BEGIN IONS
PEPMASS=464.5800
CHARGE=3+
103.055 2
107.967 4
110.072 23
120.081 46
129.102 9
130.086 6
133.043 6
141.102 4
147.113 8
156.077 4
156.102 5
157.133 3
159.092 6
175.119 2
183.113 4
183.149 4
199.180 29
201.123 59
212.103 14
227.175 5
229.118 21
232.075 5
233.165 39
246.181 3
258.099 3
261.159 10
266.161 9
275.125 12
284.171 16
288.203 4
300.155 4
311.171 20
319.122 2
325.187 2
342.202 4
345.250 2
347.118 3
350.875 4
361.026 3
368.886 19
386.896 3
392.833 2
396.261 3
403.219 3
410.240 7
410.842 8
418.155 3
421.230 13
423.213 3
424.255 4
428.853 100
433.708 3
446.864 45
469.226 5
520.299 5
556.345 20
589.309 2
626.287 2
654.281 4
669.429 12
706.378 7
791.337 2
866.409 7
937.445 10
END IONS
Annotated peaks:
* 110.072 = H immonium
* 129.102 = y1-H2O
* 130.086 = y1-NH3
* 133.043 = C(cam) immonium
* 147.113 = y1
* 159.092 = W immonium
* 199.180 = a2
* 227.175 = b2
* 266.161 = y2-H2O
* 284.171 = y2
* 300.155 = internal DIA
* 342.202 = b3
* 403.219 = y3-H2O
* 418.155 = internal AC[Carbamidomethyl]W
* 421.230 = y3
* 423.213 = internal WVH
* 433.708 = y6++
* 469.226 = y7++
* 520.299 = y4
* 706.378 = y5
* 866.409 = y6
* 937.445 = y7
Suggested sequence: LLDIAC[Carbamidomethyl]WVHHK (99%)
Chemical formula: C64H98N18O15S | Calculated mass: 1390.7180 Da | Error: +0.1 ppm | Share of listed intensity explained: 26% | Source protein: Cathepsin D (Ctsd, P24268) | Protein positions: 112-122 | Order not fixed by the main ion series: none

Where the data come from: The sample material stems from Rattus norvegicus. Experimental condition: method: nanoLC-MS/MS, data-dependent acquisition, label-free. Proteins were proteolysed with trypsin.